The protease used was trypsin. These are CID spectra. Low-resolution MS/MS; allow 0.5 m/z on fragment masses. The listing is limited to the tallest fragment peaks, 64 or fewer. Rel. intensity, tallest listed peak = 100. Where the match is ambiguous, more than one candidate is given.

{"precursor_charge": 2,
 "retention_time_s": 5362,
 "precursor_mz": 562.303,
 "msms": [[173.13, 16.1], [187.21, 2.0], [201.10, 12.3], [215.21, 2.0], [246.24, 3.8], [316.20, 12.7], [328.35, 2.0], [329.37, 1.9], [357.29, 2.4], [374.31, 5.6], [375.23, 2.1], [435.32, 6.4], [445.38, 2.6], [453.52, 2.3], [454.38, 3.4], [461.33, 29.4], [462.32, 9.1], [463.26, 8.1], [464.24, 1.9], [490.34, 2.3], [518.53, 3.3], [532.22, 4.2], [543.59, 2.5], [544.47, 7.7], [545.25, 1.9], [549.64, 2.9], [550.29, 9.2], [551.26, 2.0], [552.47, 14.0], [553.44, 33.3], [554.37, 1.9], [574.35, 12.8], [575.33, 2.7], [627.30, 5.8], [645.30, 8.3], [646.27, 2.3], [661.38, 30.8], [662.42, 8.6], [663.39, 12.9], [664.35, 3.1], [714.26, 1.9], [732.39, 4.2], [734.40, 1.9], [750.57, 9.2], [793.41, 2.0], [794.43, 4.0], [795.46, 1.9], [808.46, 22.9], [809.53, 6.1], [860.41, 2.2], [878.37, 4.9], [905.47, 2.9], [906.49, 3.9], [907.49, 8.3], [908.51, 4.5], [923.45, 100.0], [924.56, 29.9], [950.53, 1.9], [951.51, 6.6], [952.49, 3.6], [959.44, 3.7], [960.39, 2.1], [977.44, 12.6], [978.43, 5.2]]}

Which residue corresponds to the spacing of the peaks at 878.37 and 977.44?
Delta = 99.07; match: valine (V) (residue mass 99.07).

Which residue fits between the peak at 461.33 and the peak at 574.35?
Difference 113.02, in line with leucine or isoleucine (L/I) (residue mass 113.08).

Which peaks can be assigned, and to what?
y8 (923.45); p-H2O++ (553.44); y6 (661.38); y8 M+1 (924.56); y4 (461.33); y7 (808.46); a2 (173.13); b6 (663.39); y5 (574.35); b3 (316.20); b9 (977.44); b2 (201.10); b5 (550.29); y4 M+1 (462.32); y6 M+1 (662.42); b6-H2O (645.30); b4 (463.26); a4 (435.32); y7 M+1 (809.53); y3 (374.31); b9 M+1 (978.43); b8 (878.37); b7-H2O (732.39); b5-H2O (532.22); y8-NH3 (906.49); y2 (246.24); b9-H2O (959.44); b6 M+1 (664.35); y8-H2O (905.47); y5 M+1 (575.33); y3-NH3 (357.29); b6-H2O M+1 (646.27); b8-H2O (860.41); y3 M+1 (375.23); b5 M+1 (551.26); b4 M+1 (464.24)

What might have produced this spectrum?
SIDFSLSQVK
Conf.: almost certain, 99%
Alternative assignments: none in contention

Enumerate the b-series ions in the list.
b2, b3, b4, b5, b6, b8 and b9.

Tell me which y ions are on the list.
y2, y3, y4, y5, y6, y7 and y8.

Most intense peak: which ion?
At m/z 923.45 the ion is y8, which denotes the last 8 residues (DFSLSQVK), charge 1+.

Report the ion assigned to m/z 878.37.
That peak, m/z 878.37, is b8: the first 8 residues (SIDFSLSQ), charge 1+.